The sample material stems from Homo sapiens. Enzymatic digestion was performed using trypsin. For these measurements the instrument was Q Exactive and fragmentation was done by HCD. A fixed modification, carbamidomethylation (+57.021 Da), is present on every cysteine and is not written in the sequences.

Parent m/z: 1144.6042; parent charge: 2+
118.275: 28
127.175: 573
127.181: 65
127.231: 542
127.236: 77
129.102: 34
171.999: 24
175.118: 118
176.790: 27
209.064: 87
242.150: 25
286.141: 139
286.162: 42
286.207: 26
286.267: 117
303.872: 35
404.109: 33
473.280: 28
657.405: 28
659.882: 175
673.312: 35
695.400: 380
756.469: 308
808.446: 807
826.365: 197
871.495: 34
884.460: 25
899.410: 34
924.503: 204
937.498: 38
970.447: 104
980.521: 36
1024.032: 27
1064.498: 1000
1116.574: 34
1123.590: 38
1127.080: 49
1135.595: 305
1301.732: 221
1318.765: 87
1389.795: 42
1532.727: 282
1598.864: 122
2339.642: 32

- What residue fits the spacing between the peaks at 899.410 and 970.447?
  Between the peaks lies a gap of 71.037, matching alanine (A), for which the residue mass is 71.037.

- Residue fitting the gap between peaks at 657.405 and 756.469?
  Observed 99.064, residue mass 99.068, matched to valine (V).

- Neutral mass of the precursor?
  The calculation (m/z − 1.00728) × 2 returns 2287.194 Da.

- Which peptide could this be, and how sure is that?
  1. LQSSQEPEAPPPRDVALLQGR (99%)

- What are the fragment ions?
  y1 175.118, y4 473.280, y6 657.405, y7 756.469, y8 871.495, y12 1318.765, y12(2+) 659.882, y13 1389.795, y13(2+) 695.400, y15(2+) 808.446, y18(2+) 980.521, y19(2+) 1024.032, b2 242.150, b6 673.312, b8 899.410, b9 970.447, b14 1532.727, y12-NH3 1301.732, y15-NH3 1598.864, parent-H2O(2+) 1135.595, int. DVA 286.141

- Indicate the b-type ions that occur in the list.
  b2, b6, b8, b9 and b14.

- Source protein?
  Melanoma-associated antigen D2 (MAGED2, Q9UNF1), residues 262 to 282.